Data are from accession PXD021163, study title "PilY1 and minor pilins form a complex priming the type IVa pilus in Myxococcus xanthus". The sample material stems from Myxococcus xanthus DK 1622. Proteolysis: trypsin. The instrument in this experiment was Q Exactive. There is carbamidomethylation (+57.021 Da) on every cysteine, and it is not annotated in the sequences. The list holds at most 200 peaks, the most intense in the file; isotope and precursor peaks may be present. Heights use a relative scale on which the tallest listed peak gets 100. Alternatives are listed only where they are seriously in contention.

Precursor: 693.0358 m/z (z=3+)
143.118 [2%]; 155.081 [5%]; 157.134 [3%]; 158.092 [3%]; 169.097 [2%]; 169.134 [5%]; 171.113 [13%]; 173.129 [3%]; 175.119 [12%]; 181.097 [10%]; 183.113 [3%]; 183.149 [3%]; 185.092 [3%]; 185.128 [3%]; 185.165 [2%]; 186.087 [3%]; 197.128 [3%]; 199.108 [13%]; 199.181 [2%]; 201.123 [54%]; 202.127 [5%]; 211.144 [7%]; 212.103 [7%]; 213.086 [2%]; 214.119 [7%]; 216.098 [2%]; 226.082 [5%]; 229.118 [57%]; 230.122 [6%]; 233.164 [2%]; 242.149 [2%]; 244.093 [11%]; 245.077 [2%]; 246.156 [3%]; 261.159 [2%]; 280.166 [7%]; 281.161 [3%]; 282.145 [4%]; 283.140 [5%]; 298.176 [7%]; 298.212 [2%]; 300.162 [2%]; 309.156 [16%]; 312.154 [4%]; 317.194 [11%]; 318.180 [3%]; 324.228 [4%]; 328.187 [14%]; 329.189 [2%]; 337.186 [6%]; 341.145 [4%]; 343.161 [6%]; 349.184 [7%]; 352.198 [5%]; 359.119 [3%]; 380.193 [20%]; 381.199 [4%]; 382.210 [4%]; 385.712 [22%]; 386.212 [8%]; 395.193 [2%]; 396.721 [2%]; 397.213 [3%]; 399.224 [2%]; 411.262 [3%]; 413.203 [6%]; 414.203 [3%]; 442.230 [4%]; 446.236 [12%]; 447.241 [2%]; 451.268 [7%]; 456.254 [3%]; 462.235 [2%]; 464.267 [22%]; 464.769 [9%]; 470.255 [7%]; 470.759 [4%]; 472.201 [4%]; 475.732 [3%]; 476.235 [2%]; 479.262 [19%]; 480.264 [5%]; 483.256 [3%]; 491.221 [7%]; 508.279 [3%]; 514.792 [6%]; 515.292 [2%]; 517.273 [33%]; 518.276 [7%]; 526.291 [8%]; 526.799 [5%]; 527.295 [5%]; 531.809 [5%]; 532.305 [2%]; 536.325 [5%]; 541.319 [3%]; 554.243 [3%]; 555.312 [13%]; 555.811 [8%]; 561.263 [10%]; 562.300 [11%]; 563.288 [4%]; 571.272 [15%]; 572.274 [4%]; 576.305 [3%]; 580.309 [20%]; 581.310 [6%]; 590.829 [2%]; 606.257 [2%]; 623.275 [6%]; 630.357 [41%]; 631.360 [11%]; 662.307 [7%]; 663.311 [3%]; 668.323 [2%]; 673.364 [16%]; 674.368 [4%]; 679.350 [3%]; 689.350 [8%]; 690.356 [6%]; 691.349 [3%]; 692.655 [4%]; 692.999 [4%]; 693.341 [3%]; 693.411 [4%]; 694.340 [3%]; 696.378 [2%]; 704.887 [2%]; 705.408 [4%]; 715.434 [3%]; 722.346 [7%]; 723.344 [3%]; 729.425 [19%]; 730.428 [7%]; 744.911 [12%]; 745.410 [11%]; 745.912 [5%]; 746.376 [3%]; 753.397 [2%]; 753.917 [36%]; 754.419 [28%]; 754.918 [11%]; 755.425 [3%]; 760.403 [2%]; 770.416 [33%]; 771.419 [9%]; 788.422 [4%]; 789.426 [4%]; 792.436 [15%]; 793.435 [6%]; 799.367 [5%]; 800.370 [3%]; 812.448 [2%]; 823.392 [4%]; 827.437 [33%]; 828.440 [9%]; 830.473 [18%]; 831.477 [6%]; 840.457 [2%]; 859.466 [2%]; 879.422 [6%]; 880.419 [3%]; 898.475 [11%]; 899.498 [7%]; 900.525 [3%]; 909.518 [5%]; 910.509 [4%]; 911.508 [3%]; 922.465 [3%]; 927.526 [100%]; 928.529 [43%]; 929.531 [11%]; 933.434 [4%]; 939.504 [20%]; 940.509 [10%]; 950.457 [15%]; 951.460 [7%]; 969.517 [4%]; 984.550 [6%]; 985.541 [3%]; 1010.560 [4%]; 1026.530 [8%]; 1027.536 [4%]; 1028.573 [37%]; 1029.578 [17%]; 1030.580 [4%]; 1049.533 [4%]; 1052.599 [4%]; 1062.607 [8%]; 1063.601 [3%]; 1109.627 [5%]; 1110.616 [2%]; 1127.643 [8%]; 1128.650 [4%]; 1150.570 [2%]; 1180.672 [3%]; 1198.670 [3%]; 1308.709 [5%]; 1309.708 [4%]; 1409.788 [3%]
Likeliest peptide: DLVNEPPNAVTPTVLAEAAR - 99%
Modified residues: none
Chemical formula: C90H149N25O31
Calculated monoisotopic mass: 2076.0851 Da
Intensity explained: 62%
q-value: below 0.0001
Protein match: Probable cytosol aminopeptidase (pepA, Q1D2K4)
Residues: 192-211
Species: Myxococcus xanthus
Measured neutral mass: 2076.086 Da
Peak annotations:
mz,ion
175.12,y1
246.16,y2
317.19,y3
446.24,y4
517.27,y5
630.36,y6
729.43,y7
830.47,y8
927.53,y9
464.27,y9²⁺
1028.57,y10
514.79,y10²⁺
1127.64,y11
1198.67,y12
1409.79,y14
753.92,y15²⁺
229.12,b2
328.19,b3
442.23,b4
571.27,b5
668.32,b6
879.42,b8
950.46,b9
1049.53,b10
1150.57,b11
158.09,y1-NH3
909.52,y9-H2O
1010.56,y10-H2O
1109.63,y11-H2O
1110.62,y11-NH3
1180.67,y12-H2O
744.91,y15-H2O²⁺
554.24,b5-NH3
933.43,b9-NH3
201.12,a2
922.47,a9
143.12,int(AV-CO)
157.13,int(LA-CO)
171.11,int(AV)
181.10,int(TP-H2O)
185.13,int(LA)
186.09,int(NA)
199.11,int(TP)
212.10,int(PN)
214.12,int(VN)
216.10,int(NE-CO)
226.08,int(NE-H2O)
244.09,int(NE)
280.17,int(VTP-H2O)
283.14,int(PNA)
298.18,int(VTP)
309.16,int(PPN)
341.15,int(NEP)
343.16,int(VNE)
380.19,int(PPNA)
382.21,int(PNAV)
399.22,int(VTPT)
411.26,int(PTVL)
479.26,int(PPNAV)
483.26,int(PNAVT)
580.31,int(PPNAVT)
202.13,a2 isotope
230.12,b2 isotope
329.19,b3 isotope
381.20,int(PPNA) isotope
447.24,y4 isotope
464.77,y9²⁺ isotope
480.26,int(PPNAV) isotope
515.29,y10²⁺ isotope
518.28,y5 isotope
572.27,b5 isotope
581.31,int(PPNAVT) isotope
631.36,y6 isotope
730.43,y7 isotope
745.41,y15-H2O²⁺ isotope
745.91,y15-H2O²⁺ 2nd isotope
754.42,y15²⁺ isotope
754.92,y15²⁺ 2nd isotope
755.43,y15²⁺ 3rd isotope
831.48,y8 isotope
880.42,b8 isotope
928.53,y9 isotope
929.53,y9 2nd isotope
951.46,b9 isotope
1029.58,y10 isotope
1030.58,y10 2nd isotope
1128.65,y11 isotope